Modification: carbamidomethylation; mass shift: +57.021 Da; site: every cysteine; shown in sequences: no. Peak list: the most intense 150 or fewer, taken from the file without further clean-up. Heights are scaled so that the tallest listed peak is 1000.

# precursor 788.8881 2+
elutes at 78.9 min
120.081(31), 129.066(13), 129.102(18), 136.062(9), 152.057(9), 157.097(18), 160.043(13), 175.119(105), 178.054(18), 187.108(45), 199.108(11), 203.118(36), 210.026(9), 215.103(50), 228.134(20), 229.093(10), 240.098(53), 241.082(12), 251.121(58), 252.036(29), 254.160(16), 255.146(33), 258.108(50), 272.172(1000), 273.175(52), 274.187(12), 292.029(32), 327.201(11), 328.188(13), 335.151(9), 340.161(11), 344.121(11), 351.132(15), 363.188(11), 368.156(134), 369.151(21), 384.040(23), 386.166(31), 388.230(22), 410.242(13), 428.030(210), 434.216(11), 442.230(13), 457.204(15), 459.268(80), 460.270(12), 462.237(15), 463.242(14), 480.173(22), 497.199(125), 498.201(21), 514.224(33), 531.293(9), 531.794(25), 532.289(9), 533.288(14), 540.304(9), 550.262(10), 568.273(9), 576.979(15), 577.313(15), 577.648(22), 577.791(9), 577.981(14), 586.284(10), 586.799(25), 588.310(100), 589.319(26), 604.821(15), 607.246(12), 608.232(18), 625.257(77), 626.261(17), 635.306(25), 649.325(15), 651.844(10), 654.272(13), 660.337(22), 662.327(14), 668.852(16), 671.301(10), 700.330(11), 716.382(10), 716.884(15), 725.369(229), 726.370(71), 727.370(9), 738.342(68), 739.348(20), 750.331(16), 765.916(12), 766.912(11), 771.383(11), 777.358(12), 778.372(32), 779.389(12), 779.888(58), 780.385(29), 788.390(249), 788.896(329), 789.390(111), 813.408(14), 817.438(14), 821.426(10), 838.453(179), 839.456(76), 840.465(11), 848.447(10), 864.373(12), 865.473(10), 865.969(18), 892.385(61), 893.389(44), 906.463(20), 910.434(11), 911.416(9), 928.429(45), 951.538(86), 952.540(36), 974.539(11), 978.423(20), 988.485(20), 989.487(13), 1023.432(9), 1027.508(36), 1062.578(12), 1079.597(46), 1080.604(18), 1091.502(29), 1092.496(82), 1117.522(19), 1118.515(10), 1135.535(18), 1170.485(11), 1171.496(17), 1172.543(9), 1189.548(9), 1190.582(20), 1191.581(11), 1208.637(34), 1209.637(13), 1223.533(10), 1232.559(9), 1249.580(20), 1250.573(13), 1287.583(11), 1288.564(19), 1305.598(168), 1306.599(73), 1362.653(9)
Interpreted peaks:
mz,ion
175.119,y1
272.172,y2
550.262,y4
649.325,y5
778.372,y6
906.463,y7
1135.535,y9
568.273,y9++
1249.580,y10
1362.653,y11
215.103,b2
328.188,b3
442.230,b4
671.301,b6
928.429,b8
1027.508,b9
1190.582,b10
1305.598,b11
254.160,y2-H2O
255.146,y2-NH3
1117.522,y9-H2O
1232.559,y10-NH3
654.272,b6-NH3
910.434,b8-H2O
911.416,b8-NH3
1287.583,b11-H2O
1288.564,b11-NH3
187.108,a2
779.888,parent-H2O++
327.201,internal VLN
344.121,internal NND
457.204,internal LNND
273.175,y2 13C
780.385,parent-H2O++ 13C
1191.581,b10 13C
1250.573,y10 13C
1306.599,b11 13C
Call: DVLNNDKEVYDPR (confidence 0.99)
Modified residues: none | Calculated monoisotopic mass: 1575.7529 Da | Cleavages seen: 10 of 12 | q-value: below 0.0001 | Protein: Fructose-bisphosphate aldolase (fba, P67477) | Location: 246-258

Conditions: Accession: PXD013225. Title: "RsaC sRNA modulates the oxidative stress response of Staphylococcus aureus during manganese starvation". Sample source (organism): Staphylococcus aureus. The peptides result from digestion with trypsin.